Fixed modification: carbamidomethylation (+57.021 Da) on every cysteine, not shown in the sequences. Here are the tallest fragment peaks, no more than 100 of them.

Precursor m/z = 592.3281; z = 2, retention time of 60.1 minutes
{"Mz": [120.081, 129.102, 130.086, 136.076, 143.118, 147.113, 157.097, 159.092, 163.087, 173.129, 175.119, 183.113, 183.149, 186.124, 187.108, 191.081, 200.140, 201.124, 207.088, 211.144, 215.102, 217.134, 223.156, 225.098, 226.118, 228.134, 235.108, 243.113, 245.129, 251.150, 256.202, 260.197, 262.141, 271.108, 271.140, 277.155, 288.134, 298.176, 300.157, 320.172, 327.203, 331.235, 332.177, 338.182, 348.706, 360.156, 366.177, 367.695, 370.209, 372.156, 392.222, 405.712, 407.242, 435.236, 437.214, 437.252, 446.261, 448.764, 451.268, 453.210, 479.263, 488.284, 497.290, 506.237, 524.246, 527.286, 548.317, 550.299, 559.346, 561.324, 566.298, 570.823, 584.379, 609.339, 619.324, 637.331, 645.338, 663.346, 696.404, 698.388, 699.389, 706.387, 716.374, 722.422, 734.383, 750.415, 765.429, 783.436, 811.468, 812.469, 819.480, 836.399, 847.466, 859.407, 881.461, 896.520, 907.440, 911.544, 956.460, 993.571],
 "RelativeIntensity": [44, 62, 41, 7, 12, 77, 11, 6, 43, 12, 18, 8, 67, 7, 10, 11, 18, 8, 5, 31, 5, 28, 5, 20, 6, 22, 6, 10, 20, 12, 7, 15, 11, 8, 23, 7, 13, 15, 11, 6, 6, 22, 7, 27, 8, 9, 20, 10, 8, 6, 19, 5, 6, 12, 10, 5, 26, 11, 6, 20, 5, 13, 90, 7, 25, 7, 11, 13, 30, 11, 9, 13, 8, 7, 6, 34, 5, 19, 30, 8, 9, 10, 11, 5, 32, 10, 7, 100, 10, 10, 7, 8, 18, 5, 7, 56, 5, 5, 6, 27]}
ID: [Carbamyl]-FPLSHLDALK
Estimated confidence: 0.99
PTMs: carbamylation on the N-terminus; Elemental formula: C55H86N14O15; Calculated mass: 1182.6397 Da; Precursor error: +1.6 ppm; Cleavages seen: 9 of 9; From protein: Ribosomal oxygenase 2 (RIOX2, Q8IUF8)
Fragment ions: y7 = 783.44, y9 2+ = 497.29, y1 = 147.11, int. PL-CO = 183.15, y1-H2O = 129.10, y8 = 896.52, Imm-F = 120.08, a1 = 163.09, y1-NH3 = 130.09, int. PL = 211.14, y6 = 696.40, y5 = 559.35, y9 = 993.57, int. LSH = 338.18, y4 = 446.26, y3 = 331.24, int. HLD = 366.18, int. SH = 225.10, int. SHLD = 453.21, y7 2+ = 392.22, int. PLSHLD = 663.35, y2 = 260.20, int. PLS = 298.18, y9-H2O 2+ = 488.28, b2 = 288.13, int. LS-CO = 173.13, int. HL = 251.15, int. PLSH = 435.24, b1 = 191.08, y8 2+ = 448.76, int. LDA = 300.16, int. PLSHL = 548.32, int. HLDA = 437.21, int. LS-H2O = 183.11, int. LS = 201.12, y6 2+ = 348.71, y7-H2O = 765.43, int. LSH-H2O = 320.17, int. LSHL = 451.27, int. HL-CO = 223.16, int. SH-H2O = 207.09

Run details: This one is from Homo sapiens. The proteins were cleaved with trypsin. Precursor fragmentation: HCD.